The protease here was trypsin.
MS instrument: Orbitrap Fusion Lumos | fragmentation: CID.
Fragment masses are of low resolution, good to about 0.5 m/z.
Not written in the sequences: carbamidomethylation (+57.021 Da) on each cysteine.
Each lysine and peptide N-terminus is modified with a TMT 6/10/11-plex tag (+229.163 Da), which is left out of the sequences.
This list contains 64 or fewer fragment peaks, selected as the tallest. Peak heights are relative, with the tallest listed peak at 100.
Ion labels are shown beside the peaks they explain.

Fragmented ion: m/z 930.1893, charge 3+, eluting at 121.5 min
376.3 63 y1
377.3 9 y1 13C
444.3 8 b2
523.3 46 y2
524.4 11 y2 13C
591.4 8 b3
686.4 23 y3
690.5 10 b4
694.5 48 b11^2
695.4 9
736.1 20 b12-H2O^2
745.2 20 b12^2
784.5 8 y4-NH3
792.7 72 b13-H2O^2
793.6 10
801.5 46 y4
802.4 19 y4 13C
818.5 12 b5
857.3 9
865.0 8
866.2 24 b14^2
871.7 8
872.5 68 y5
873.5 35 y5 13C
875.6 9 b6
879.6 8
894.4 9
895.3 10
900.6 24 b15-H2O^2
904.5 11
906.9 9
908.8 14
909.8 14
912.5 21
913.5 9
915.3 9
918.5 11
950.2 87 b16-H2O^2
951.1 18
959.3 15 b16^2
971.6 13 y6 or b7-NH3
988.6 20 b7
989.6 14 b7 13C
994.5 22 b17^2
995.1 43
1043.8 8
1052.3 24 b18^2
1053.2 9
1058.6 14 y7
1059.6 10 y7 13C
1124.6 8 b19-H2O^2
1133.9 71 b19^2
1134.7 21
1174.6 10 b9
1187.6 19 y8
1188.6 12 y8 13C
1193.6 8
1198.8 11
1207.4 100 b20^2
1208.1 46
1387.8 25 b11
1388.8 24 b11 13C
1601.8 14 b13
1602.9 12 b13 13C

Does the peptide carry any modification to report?
No.

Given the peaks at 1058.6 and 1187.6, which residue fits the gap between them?
The step is 129.0; glutamate (E) has residue mass 129.0 and matches it.

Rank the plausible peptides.
  TIFVQGLGENVTIESVADYFK (99%)

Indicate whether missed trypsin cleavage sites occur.
The peptide contains none.

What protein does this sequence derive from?
RNA-binding protein FUS (FUS, P35637), residues 286 to 306.

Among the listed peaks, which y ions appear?
y1, y2, y3, y4, y5, y7 and y8.

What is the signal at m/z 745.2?
Ion b12^2 is the peak at m/z 745.2: the first 12 residues (TIFVQGLGENVT), charge 2+.